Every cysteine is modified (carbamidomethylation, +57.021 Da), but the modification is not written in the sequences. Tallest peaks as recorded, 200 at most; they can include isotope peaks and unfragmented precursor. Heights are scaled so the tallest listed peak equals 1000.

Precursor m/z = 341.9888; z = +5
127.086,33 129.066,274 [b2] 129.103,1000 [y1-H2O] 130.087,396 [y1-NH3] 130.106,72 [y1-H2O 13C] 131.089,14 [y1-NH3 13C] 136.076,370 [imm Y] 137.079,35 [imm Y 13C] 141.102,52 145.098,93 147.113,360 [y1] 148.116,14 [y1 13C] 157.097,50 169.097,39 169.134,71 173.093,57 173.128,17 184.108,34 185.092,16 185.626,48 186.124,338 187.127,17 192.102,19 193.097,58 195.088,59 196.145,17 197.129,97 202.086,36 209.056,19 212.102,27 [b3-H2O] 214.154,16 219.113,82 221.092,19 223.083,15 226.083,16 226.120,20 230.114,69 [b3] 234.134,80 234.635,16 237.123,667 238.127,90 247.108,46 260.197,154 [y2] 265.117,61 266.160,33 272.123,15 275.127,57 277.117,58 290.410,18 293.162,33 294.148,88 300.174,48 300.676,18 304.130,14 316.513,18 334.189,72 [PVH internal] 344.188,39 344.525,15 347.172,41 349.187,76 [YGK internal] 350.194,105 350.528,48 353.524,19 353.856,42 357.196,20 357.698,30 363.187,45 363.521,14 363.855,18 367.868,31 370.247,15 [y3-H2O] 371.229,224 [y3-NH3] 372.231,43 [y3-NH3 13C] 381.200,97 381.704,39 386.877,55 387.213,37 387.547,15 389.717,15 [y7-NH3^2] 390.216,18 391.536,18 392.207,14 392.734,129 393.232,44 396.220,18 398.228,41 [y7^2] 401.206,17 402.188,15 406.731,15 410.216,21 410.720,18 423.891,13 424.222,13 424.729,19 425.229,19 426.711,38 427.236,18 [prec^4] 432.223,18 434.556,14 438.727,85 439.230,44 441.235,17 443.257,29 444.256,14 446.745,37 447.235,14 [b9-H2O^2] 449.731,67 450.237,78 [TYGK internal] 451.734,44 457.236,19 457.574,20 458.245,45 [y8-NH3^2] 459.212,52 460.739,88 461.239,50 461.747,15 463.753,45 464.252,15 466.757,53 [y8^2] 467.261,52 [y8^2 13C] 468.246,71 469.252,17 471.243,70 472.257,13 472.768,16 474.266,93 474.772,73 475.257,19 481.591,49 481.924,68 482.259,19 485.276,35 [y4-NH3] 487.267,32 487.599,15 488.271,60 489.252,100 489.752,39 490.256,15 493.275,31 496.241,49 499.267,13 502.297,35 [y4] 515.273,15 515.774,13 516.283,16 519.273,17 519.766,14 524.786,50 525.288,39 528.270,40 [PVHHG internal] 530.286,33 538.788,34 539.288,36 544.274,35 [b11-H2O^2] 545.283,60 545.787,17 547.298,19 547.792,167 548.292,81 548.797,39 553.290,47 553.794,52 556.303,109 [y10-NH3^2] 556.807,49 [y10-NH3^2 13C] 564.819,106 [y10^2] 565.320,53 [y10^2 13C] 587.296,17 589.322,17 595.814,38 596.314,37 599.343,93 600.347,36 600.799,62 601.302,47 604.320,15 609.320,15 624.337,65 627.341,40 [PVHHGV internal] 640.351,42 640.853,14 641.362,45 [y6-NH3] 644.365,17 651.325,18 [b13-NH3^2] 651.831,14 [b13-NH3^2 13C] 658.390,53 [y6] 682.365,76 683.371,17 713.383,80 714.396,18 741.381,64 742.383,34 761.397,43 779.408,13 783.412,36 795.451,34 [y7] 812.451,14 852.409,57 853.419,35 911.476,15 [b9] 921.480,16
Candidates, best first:
1. GATYGKPVHHGVNQLK (99%)
Monoisotopic mass: 1704.9060 Da | Precursor error: +1.0 ppm | Explained intensity: 37% | Backbone bonds with an ion: 9 of 15 | From protein: Large ribosomal subunit protein eL15 (Rpl15, Q9CZM2) | Residues: 78-93 | Protein's organism: Mus musculus | Observed mass: 1704.908 Da | Residues the ladder does not order: G1-A2, Y4-K6, P7-V8, G11-V12, N13-Q14

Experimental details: organism=Mus musculus. Conditions of this sample: material: testis lysate; time: 17-18 days postpartum; treatment: anti-DICER immunoprecipitation; extract: immunoprecipitate, on-bead trypsin digest. Protease: trypsin. How were the spectra acquired? On Q Exactive HF-X, using HCD.